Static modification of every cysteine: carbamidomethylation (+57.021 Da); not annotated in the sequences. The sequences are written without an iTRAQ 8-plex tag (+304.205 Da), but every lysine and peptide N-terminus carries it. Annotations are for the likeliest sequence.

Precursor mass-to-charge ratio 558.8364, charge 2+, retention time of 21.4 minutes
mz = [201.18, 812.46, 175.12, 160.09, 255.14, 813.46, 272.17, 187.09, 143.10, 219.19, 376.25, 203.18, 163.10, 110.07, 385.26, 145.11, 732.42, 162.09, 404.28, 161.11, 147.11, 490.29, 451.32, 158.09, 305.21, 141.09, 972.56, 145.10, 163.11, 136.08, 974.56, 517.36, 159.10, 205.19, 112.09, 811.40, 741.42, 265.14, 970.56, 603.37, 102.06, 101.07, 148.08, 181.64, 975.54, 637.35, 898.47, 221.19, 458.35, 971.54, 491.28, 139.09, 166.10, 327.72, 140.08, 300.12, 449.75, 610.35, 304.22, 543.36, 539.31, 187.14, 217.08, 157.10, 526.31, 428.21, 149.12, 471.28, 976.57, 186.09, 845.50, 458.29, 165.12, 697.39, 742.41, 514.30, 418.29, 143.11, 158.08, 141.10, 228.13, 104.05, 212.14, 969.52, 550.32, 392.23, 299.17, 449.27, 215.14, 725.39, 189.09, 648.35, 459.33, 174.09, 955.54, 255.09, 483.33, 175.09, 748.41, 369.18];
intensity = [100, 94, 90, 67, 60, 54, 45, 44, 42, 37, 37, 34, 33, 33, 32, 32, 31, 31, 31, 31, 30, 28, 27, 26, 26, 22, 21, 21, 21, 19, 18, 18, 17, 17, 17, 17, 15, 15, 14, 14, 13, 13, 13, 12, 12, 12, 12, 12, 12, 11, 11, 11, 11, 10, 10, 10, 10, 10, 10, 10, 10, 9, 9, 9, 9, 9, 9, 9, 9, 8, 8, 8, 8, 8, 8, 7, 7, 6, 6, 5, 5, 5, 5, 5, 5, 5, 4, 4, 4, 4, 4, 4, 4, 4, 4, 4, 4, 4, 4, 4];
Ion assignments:
mz,ion
175.12,y1
272.17,y2
385.26,y3
514.30,y4
741.42,y6
376.25,b1
490.29,b2
603.37,b3
732.42,b4
845.50,b5
158.09,y1-NH3
255.14,y2-NH3
610.35,y5-NH3
550.32,parent-NH3^2
102.06,immonium E
112.09,immonium R-NH3
305.21,whole tag
Match: ANIEIPR
Est. probability: 0.98
Competing matches: none
Mods: only the fixed ones | Molecular formula: C42[13C]7H85N14[15N]O14 | Theoretical neutral mass: 1115.6606 Da | Precursor mass error: -2.1 ppm | Bonds covered: 6 of 6 | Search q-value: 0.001 | Protein: Chaperone protein ClpB (clpB, B0JQ24) | Residues: 56-62 | Precursor neutral mass: 1115.658 Da

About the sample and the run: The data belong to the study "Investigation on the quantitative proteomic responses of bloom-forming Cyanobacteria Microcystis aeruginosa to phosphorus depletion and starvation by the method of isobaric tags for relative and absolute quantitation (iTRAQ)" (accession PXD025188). Taxon: Microcystis aeruginosa. Cells ground in liquid nitrogen, TCA/acetone precipitation, SDT lysis, FASP trypsin digestion, 8-plex iTRAQ labelling, pooled, SCX fractionation into 15 fractions, C18 nanoLC-MS/MS (60 min) on Q Exactive, positive mode, top-10 HCD. Sample conditions: strain: FACHB-905; material: cells; medium: BG-11 with varied phosphorus; time: 7 days; mixed conditions: phosphorus 5.4 mg/L (2 replicates), 0.054 mg/L (3 replicates), 0 mg/L (3 replicates); fraction: SCX fraction 6. Digested with trypsin. Data were collected with HCD fragmentation on Q Exactive HF.